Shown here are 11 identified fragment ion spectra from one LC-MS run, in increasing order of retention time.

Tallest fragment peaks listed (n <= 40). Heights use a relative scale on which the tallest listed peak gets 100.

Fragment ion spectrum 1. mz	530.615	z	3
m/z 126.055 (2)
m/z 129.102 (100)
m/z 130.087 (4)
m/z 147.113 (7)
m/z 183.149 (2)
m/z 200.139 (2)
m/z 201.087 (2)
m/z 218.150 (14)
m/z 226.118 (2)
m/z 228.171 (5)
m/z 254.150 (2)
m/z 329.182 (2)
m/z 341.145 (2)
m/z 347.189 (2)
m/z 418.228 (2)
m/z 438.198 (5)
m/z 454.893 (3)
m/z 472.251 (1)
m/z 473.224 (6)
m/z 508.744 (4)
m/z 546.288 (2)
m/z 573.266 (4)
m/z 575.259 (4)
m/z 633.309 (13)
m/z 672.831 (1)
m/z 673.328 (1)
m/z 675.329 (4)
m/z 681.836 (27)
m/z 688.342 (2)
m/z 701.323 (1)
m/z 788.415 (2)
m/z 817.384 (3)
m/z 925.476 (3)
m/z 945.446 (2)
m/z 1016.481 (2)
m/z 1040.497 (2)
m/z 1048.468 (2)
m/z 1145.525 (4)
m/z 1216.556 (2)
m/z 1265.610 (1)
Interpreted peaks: 129.102 is y1-H2O; 130.087 is y1-NH3; 147.113 is y1; 200.139 is y2-H2O; 218.150 is y2; 228.171 is b2; 329.182 is y3-H2O; 341.145 is int PQD; 347.189 is y3; 418.228 is y4; 438.198 is int PPQD; 454.893 is y12+++; 546.288 is y5; 575.259 is int PPQDH; 633.309 is y11++; 672.831 is y12-H2O++; 673.328 is y12-NH3++; 675.329 is y6; 681.836 is y12++; 688.342 is int PPQDHI; 788.415 is y7; 925.476 is y8; 1040.497 is y9; 1265.610 is y11
Plausible peptides:
1) VKPPQDHIEQAEAK (prob. 0.99)

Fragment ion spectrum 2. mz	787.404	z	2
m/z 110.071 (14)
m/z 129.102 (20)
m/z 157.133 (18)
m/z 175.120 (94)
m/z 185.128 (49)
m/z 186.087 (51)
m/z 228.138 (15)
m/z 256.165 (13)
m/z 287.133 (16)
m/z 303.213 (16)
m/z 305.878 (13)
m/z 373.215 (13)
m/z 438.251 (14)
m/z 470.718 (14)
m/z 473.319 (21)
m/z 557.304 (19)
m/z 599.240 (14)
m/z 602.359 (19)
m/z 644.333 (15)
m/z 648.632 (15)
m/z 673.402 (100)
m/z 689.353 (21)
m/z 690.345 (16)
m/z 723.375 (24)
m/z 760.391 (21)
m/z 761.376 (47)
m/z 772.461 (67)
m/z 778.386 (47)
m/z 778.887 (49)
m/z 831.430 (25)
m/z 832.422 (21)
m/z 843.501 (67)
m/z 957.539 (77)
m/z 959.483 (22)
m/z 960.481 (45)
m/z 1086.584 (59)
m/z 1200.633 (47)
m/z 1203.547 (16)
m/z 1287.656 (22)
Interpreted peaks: 175.120 is y1; 186.087 is b2; 287.133 is b3; 303.213 is y2; 473.319 is y4; 599.240 is b6-H2O; 602.359 is y5; 644.333 is y12++; 673.402 is y6; 772.461 is y7; 778.386 is prec-H2O++; 778.887 is prec-NH3++; 843.501 is y8; 957.539 is y9; 1086.584 is y10; 1200.633 is y11; 1287.656 is y12
Plausible peptides:
1) ANTSNENAVAEAVKR (prob. 0.99)

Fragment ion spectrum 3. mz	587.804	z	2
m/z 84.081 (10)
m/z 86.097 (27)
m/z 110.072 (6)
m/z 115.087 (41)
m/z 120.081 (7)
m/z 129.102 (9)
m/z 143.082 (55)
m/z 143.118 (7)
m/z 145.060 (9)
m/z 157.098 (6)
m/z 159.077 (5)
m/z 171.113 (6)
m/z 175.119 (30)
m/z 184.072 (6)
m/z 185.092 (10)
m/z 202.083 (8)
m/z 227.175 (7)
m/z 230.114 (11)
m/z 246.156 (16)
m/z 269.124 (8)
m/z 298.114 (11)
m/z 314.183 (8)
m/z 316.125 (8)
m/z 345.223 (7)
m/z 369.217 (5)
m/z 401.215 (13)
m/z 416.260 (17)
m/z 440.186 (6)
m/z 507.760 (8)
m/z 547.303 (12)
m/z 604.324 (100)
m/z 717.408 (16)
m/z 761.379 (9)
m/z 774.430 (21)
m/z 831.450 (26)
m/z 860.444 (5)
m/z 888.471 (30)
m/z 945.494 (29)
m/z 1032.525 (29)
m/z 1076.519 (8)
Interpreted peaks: 86.097 is L/I immonium; 115.087 is a2; 143.082 is b2; 143.118 is int GI-CO; 145.060 is int SG; 159.077 is int AS; 171.113 is int GI; 175.119 is y1; 184.072 is int SGG-H2O; 202.083 is int SGG; 230.114 is b3; 246.156 is y2; 269.124 is b4-H2O; 345.223 is y3; 416.260 is y4; 440.186 is b7-H2O; 507.760 is y12-H2O++; 547.303 is y5; 604.324 is y6; 717.408 is y7; 774.430 is y8; 831.450 is y9; 888.471 is y10; 945.494 is y11; 1032.525 is y12
Plausible peptides:
1) AASGGGGIGMAVAR (prob. 0.99)

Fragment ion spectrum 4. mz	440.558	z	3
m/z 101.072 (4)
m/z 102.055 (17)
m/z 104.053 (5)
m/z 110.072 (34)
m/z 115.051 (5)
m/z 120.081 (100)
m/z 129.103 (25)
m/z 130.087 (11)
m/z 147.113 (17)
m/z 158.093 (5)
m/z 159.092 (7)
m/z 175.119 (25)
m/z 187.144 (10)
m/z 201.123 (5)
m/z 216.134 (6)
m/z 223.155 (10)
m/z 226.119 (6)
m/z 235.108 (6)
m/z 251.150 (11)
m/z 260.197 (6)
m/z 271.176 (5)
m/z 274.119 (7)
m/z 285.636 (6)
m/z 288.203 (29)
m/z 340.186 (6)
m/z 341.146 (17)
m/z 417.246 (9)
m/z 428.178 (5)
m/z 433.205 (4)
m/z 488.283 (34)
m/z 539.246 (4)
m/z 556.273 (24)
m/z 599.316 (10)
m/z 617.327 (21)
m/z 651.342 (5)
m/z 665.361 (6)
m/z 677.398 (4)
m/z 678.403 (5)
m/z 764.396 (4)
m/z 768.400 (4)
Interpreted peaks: 101.072 is Q immonium; 102.055 is E immonium; 120.081 is F immonium; 158.093 is y1-NH3; 175.119 is y1; 216.134 is b2; 226.119 is int PQ; 271.176 is y2-NH3; 288.203 is y2; 341.146 is int PQD; 417.246 is y3; 428.178 is int SPQD; 488.283 is y4; 539.246 is b5-NH3; 556.273 is b5; 599.316 is y5-H2O; 617.327 is y5; 764.396 is y6
Plausible peptides:
1) KSPQDFEAELR (prob. 0.99)

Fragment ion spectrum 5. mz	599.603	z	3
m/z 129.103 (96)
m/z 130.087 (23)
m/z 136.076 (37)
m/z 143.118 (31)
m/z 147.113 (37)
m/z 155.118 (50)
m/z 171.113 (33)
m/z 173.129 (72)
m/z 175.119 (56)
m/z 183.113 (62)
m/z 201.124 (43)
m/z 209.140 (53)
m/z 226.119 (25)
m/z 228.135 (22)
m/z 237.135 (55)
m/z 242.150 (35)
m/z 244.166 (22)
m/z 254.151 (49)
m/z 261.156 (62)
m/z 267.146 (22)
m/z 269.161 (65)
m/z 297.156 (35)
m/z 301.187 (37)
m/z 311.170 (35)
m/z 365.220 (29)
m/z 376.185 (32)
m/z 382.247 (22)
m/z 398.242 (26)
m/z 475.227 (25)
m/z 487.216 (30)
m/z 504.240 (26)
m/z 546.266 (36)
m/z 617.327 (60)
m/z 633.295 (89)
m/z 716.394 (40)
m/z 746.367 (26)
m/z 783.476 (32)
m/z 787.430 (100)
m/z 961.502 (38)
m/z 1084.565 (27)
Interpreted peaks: 136.076 is Y immonium; 173.129 is a2; 175.119 is y1; 183.113 is b2-H2O; 201.124 is b2; 228.135 is int VAG; 244.166 is a3; 254.151 is b3-H2O; 311.170 is b4-H2O; 475.227 is y4; 487.216 is y9-NH3++; 546.266 is y5; 633.295 is y6
Plausible peptides:
1) TVAGDEYADELSADNAR (prob. 0.90)

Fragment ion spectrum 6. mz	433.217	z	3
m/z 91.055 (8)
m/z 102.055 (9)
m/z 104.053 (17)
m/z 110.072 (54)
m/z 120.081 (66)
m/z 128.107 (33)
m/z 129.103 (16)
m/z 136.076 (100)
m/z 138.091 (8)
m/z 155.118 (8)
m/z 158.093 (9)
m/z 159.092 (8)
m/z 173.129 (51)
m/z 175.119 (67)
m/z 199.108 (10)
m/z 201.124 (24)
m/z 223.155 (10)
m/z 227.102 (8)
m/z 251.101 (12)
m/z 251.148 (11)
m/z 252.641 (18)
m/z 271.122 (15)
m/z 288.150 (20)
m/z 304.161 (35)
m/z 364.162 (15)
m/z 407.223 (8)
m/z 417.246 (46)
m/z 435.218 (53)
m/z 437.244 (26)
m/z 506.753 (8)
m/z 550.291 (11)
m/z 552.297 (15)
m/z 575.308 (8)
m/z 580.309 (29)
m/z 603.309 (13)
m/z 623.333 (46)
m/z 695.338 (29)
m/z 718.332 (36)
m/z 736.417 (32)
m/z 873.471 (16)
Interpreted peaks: 102.055 is E immonium; 104.053 is M immonium; 120.081 is F immonium; 136.076 is Y immonium; 158.093 is y1-NH3; 175.119 is y1; 271.122 is b2-NH3; 288.150 is b2; 304.161 is y2; 407.223 is a3; 417.246 is y3; 435.218 is b3; 580.309 is y4; 603.309 is b5; 695.338 is y5; 718.332 is b6
Plausible peptides:
1) MRFPADYLER (prob. 0.99)
Probably co-isolated: VTPEHLAFMVR, 3+, precursor 433.90. Ions: 201.124 is b2; 552.297 is y4; 623.333 is y5; 736.417 is y6; 873.471 is y7

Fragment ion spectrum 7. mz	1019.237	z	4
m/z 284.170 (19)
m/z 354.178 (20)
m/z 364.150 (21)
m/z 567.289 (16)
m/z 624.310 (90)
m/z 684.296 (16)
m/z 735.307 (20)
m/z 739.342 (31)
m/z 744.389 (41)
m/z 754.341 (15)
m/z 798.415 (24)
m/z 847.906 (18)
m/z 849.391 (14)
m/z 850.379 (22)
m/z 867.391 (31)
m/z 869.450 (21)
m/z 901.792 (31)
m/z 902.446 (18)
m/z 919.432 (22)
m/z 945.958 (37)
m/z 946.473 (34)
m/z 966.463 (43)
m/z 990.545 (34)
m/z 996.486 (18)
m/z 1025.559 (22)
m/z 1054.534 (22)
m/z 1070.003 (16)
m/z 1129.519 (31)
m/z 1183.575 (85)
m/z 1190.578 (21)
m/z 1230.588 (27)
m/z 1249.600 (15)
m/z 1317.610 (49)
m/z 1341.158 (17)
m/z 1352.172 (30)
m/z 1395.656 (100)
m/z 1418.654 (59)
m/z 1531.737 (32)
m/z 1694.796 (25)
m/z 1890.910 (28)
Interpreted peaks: 284.170 is y2; 364.150 is b3; 567.289 is y5; 624.310 is y6; 739.342 is y7; 798.415 is b7; 847.906 is b16++; 849.391 is y8-H2O; 850.379 is y8-NH3; 867.391 is y8; 869.450 is b8; 945.958 is y17++; 966.463 is y9; 996.486 is y18++; 1054.534 is b10; 1070.003 is y19++; 1129.519 is y10; 1183.575 is b11; 1190.578 is b23++; 1230.588 is y11; 1317.610 is y12; 1395.656 is b13; 1418.654 is y13; 1531.737 is y14; 1694.796 is b16; 1890.910 is y17
Plausible peptides:
1) FDTLAIHAGQEPDPTTGAIM[Oxidation]TPVYLTSTYVQDGPGEHK (prob. 0.99)

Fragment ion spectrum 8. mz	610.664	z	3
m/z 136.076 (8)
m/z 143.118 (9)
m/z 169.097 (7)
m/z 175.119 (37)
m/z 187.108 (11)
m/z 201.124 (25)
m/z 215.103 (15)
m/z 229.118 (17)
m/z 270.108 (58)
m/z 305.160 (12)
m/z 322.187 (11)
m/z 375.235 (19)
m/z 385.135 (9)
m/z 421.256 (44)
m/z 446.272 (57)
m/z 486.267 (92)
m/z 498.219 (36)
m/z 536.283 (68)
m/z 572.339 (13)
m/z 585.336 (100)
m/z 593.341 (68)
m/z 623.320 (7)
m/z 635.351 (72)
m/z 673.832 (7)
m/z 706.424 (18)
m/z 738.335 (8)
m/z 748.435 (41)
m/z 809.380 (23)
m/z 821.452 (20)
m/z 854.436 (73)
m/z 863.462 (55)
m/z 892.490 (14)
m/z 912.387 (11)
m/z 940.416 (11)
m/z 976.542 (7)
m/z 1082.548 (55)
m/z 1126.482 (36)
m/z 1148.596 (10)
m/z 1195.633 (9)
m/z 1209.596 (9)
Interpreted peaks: 175.119 is y1; 201.124 is int DL-CO; 229.118 is int DL; 270.108 is int PGD; 305.160 is y2-NH3; 322.187 is y2; 421.256 is y3; 486.267 is b4; 498.219 is int PGDLD; 536.283 is y4; 585.336 is b5; 635.351 is y5; 748.435 is y6; 854.436 is b8; 863.462 is y7; 976.542 is y8; 1082.548 is b10; 1148.596 is y10; 1195.633 is b11
Plausible peptides:
1) RLTDVPGDLDLVDVFR (prob. 0.99)
Probably co-isolated: VDIASHDAMADLFASLR, 3+, precursor 611.31. Ions: 215.103 is b2; 375.235 is y3; 446.272 is y4; 593.341 is y5; 706.424 is y6; 809.380 is b8; 821.452 is y7; 892.490 is y8; 940.416 is b9; 1126.482 is b11; 1209.596 is y11

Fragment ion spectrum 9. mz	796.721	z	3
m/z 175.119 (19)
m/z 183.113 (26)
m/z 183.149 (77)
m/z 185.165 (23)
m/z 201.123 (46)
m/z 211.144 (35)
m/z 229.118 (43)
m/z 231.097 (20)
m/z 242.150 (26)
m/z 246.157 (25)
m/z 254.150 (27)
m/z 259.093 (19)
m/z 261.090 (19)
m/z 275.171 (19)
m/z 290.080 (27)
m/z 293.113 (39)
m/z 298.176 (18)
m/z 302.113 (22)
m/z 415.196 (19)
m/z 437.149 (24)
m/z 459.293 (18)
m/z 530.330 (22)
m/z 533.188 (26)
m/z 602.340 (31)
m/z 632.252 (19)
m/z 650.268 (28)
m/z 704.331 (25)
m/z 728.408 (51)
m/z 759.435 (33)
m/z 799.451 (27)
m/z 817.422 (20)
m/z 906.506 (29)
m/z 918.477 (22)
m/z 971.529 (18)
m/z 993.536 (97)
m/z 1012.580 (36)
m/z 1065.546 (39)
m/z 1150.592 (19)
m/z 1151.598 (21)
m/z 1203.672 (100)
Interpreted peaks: 183.149 is int PI-CO; 201.123 is y2-NH3; 211.144 is int PI; 229.118 is int EV; 231.097 is a2; 242.150 is int ALG; 259.093 is b2; 275.171 is y3; 290.080 is int C[Carbamidomethyl]E; 293.113 is int EY; 298.176 is int PIS; 437.149 is int FC[Carbamidomethyl]E; 459.293 is y5; 530.330 is y6; 533.188 is b4-H2O; 602.340 is y12++; 632.252 is b5-H2O; 650.268 is b5; 759.435 is y8; 906.506 is y9; 993.536 is y10; 1203.672 is y12
Plausible peptides:
1) EEYEVFC[Carbamidomethyl]EVPISFTQAALGAK (prob. 0.90)

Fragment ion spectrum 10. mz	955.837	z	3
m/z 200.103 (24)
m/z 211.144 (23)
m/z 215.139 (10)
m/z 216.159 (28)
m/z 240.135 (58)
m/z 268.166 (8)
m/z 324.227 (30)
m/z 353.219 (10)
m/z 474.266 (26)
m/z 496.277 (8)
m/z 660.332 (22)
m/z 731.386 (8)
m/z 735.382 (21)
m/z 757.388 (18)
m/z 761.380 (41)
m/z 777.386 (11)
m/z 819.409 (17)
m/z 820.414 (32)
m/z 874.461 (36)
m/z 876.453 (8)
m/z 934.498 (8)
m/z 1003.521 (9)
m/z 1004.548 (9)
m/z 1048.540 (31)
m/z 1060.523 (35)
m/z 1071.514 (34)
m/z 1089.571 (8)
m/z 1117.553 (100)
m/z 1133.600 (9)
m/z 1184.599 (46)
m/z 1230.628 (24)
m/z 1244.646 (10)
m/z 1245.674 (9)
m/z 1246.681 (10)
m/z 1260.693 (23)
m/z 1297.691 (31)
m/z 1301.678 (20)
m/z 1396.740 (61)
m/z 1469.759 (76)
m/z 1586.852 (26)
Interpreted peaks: 200.103 is int QA; 215.139 is int IT; 240.135 is int PAA; 268.166 is int VPA; 353.219 is int PAAL; 474.266 is y4; 660.332 is y6; 735.382 is y15++; 757.388 is b6; 761.380 is y7; 874.461 is y8; 1003.521 is y9; 1060.523 is y10; 1071.514 is b9; 1117.553 is y11; 1184.599 is b10; 1230.628 is y12; 1297.691 is b11; 1301.678 is y13; 1396.740 is b12; 1469.759 is y15
Plausible peptides:
1) KDLWDVQADILVPAALGGEITADVAER (prob. 0.99)

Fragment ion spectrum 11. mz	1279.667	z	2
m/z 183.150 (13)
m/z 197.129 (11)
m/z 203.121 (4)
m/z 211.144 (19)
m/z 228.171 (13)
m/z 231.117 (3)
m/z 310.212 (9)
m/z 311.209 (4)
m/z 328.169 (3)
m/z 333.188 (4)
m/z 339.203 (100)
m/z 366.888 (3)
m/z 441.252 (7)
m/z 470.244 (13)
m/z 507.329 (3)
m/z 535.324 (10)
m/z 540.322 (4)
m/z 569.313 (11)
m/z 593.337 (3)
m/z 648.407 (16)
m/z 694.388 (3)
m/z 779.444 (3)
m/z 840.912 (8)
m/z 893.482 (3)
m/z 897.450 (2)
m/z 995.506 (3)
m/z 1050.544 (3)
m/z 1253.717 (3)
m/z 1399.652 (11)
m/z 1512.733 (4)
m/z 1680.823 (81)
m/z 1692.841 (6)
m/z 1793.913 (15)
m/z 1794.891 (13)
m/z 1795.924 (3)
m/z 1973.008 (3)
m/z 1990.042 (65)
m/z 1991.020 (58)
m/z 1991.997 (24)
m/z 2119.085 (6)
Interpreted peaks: 183.150 is int PL-CO; 197.129 is int VP; 203.121 is a2; 211.144 is int PL; 231.117 is b2; 310.212 is int VPL; 328.169 is b3; 333.188 is y3; 339.203 is int PLQ; 441.252 is b4; 535.324 is int PLQPV; 569.313 is b5; 593.337 is y5; 648.407 is int PLQPVL; 694.388 is y6; 840.912 is y15++; 893.482 is y8; 897.450 is y16++; 995.506 is y18++; 1050.544 is y19-H2O++; 1399.652 is y12; 1512.733 is y13; 1680.823 is y15; 1793.913 is b16; 1973.008 is y18-NH3; 1990.042 is y18
Plausible peptides:
1) MVPLQPVLPALNC[Carbamidomethyl]TMQATFLTGR (prob. 0.99)

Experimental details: The sample derives from Myxococcus xanthus DK 1622. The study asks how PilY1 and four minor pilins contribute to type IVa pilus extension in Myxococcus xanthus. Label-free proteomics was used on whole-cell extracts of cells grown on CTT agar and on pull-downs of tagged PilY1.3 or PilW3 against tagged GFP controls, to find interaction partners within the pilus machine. Sample conditions: strain: DK1622 derivative. Enzymatic digestion was performed using trypsin. MS/MS acquired on Q Exactive.